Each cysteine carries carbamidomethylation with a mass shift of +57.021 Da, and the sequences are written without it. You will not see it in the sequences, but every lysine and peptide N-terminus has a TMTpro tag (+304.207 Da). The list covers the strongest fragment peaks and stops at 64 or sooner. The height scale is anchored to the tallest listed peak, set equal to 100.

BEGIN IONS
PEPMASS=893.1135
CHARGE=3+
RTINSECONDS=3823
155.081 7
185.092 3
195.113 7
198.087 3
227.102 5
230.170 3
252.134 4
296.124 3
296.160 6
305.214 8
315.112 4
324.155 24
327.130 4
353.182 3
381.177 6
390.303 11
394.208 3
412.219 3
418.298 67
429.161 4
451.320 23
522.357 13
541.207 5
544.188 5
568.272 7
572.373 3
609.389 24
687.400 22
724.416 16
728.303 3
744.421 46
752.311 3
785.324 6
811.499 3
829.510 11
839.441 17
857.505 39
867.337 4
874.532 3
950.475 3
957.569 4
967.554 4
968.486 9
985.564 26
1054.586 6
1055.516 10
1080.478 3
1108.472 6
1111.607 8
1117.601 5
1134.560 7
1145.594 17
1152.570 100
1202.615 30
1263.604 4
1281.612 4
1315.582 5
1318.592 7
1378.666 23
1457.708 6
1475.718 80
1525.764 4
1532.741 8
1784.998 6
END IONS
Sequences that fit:
- LPGDGLQCGPPEPSEDDSAK: secure
Elemental formula: C101[13C]14H183N25[15N]4O41S; Error: -0.4 ppm; Explained intensity: 89%; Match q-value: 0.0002; Protein: Leucine rich adaptor protein 1 (Lurap1, D4A8G3); Protein's organism: Rattus norvegicus; Neutral mass: 2676.319 Da
What each peak is: 155.08 is internal PG, 185.09 is internal PS, 195.11 is internal PP, 227.10 is internal PE, 252.13 is internal GPP, 305.21 is whole tag, 315.11 is internal CGP, 324.16 is internal PPE, 327.13 is internal PGDG, 381.18 is internal GPPE, 390.30 is a1, 418.30 is b1, 429.16 is internal PSED, 451.32 is y1, 522.36 is y2, 544.19 is internal PSEDD, 568.27 is y8-NH3++, 572.37 is b3, 609.39 is y3, 687.40 is b4, 724.42 is y4, 744.42 is b5, 829.51 is a6, 839.44 is y5, 857.51 is b6, 950.48 is y6-H2O, 957.57 is a7, 967.55 is b7-H2O, 968.49 is y6, 985.56 is b7, 1055.52 is y7, 1117.60 is a8, 1134.56 is y8-H2O, 1145.59 is b8, 1152.57 is y8, 1202.62 is b9, 1263.60 is y9-H2O, 1281.61 is y9, 1378.67 is y10, 1457.71 is y11-H2O, 1475.72 is y11, 1525.76 is b12, 1532.74 is y12

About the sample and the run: organism=Rattus norvegicus. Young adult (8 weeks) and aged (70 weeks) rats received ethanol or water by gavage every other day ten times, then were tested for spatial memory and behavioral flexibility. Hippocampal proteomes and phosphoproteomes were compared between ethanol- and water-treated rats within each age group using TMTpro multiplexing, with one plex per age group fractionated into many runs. Conditions of this sample: material: hippocampus; time: aged (70 weeks old at start); tmt mix: ethanol gavage and water gavage rats; fraction: 16. Proteins were proteolysed with trypsin. Data acquired on Q Exactive HF.